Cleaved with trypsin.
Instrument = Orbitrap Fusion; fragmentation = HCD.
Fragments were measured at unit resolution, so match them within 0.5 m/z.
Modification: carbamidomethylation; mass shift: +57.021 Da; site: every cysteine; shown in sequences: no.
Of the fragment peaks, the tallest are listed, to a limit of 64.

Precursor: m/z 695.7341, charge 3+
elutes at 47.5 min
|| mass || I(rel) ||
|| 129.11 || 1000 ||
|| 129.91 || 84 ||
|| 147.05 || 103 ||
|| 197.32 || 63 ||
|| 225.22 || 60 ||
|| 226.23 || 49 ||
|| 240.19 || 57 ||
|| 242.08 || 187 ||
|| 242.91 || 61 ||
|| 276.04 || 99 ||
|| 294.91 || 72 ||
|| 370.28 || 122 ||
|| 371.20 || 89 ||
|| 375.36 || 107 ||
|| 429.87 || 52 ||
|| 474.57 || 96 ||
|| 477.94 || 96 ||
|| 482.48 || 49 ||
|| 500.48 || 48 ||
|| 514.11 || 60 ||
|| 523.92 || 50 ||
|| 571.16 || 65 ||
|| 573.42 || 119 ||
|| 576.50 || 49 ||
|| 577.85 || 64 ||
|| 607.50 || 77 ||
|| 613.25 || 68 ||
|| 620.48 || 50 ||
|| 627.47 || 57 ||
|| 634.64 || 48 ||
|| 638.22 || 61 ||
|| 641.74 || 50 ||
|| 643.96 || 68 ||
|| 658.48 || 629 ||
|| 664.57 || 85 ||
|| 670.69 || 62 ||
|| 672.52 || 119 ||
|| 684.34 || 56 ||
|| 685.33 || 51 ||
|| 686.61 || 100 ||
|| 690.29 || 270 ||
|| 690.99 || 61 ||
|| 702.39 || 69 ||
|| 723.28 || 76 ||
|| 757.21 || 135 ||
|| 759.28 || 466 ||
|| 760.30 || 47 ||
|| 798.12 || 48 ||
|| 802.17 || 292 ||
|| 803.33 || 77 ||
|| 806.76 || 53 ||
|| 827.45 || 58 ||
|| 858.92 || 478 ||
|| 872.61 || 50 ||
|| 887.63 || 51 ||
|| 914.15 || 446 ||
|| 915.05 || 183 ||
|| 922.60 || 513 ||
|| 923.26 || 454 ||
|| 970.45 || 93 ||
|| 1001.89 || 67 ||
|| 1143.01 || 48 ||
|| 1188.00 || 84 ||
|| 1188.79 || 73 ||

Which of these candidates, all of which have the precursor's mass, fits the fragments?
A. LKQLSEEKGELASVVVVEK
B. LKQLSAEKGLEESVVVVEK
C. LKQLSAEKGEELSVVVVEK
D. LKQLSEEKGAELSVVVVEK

Answer: C (LKQLSAEKGEELSVVVVEK).

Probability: 0.99
Interpreted peaks: 129.11: y(1)-H2O, 147.05: y(1), 225.22: b(2)-NH3, 242.08: b(2) or b(4)++, 276.04: y(2), 370.28: b(3), 375.36: y(3), 474.57: y(4), 573.42: y(5), 607.50: b(11)++, 658.48: y(12)++, 672.52: y(6), 723.28: y(13)++, 757.21: b(14)++, 759.28: y(7), 760.30: y(7) iso1, 802.17: y(15)++, 806.76: b(15)++, 858.92: y(16)++, 872.61: y(8), 922.60: y(17)++, 970.45: b(18)++